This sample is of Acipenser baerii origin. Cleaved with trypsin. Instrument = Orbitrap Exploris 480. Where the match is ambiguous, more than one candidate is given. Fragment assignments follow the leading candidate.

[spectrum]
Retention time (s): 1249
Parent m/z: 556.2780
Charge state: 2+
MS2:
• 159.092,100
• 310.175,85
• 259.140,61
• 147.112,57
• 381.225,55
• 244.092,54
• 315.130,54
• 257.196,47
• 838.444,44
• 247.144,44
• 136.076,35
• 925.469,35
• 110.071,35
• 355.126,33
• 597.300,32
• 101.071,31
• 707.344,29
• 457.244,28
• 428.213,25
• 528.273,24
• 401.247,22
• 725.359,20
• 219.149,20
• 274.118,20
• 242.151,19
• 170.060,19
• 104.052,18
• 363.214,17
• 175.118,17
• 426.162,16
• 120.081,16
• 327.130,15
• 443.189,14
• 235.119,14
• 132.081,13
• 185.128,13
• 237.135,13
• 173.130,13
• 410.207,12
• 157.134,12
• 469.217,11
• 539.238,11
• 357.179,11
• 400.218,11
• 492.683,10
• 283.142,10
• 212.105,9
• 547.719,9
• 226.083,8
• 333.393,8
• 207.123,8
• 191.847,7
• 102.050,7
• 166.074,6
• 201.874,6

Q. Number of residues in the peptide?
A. 9 residues in total.

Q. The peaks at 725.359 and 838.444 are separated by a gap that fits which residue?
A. Observed difference: 113.085. Matching residue: leucine or isoleucine (L/I). Residue mass: 113.084.

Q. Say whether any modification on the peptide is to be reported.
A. No reportable modification.

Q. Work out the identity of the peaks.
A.
- imm Q, 101.071
- imm H, 110.071
- y1+, 147.112
- imm W, 159.092
- b2+, 274.118
- y3-H2O+, 363.214
- y3+, 381.225
- y5+, 597.300
- y6-H2O+, 707.344
- y6+, 725.359
- y7+, 838.444
- y8+, 925.469

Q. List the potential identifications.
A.
* WSLQSEPHK - 99%